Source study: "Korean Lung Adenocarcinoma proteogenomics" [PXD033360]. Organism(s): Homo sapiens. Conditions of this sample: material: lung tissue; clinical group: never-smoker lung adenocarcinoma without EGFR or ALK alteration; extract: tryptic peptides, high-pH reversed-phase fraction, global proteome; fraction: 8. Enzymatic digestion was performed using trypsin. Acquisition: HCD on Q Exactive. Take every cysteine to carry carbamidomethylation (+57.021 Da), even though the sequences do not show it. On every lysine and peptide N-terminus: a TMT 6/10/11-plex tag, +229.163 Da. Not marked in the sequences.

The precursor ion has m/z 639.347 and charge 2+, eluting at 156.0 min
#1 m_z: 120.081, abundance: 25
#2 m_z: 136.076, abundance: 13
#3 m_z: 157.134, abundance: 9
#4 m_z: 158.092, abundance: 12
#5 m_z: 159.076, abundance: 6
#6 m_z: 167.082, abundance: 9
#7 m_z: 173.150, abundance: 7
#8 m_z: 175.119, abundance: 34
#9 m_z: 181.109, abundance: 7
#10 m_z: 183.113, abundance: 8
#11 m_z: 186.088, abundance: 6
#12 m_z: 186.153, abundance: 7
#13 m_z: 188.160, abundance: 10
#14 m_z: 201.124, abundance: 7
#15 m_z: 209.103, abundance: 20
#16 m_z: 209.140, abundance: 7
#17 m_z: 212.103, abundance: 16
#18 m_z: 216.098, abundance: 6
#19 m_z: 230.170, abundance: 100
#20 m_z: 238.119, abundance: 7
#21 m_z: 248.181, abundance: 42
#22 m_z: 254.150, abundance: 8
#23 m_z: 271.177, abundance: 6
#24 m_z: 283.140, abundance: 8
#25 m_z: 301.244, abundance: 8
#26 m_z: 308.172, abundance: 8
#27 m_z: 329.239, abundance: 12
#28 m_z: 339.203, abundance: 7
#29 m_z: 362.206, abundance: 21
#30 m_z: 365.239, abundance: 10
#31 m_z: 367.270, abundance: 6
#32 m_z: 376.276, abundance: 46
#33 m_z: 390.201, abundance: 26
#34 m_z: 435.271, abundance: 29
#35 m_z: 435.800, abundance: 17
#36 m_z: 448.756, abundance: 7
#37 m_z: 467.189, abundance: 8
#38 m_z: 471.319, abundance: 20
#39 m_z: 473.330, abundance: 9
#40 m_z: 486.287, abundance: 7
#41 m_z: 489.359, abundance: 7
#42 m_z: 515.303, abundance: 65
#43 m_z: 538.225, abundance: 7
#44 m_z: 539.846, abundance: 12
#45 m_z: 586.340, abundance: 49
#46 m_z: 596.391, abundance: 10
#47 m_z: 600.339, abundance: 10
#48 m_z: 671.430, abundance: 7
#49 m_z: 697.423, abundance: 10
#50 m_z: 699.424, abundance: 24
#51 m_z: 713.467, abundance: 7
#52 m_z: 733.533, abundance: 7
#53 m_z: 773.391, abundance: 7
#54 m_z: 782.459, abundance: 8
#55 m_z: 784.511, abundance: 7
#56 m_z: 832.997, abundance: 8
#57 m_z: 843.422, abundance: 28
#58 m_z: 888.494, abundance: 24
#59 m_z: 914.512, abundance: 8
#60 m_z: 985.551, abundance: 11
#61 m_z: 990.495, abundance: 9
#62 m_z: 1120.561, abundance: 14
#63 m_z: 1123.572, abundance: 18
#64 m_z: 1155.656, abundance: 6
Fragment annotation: 175.119 y1 | 435.271 y3 | 888.494 y7 | 390.201 b1 | 600.339 b3 | 843.422 b5 | 990.495 b6 | 158.092 y1-NH3 | 271.177 y2-NH3 | 362.206 a1 | 339.203 PLQ internal | 120.081 Imm-F | 230.170 cleaved tag
Candidates, best first: {"CPLQDFLR": "very likely"}
Elemental formula: C54[13C]4H93N14[15N]O15S
Bond coverage: 5 of 7
Protein: Lysosomal acid phosphatase (ACP2, P11117)
Position in protein: 349-356
Protein's organism: Homo sapiens
Precursor neutral mass: 1276.679 Da
Order taken from the database: P2-L3, Q4-D5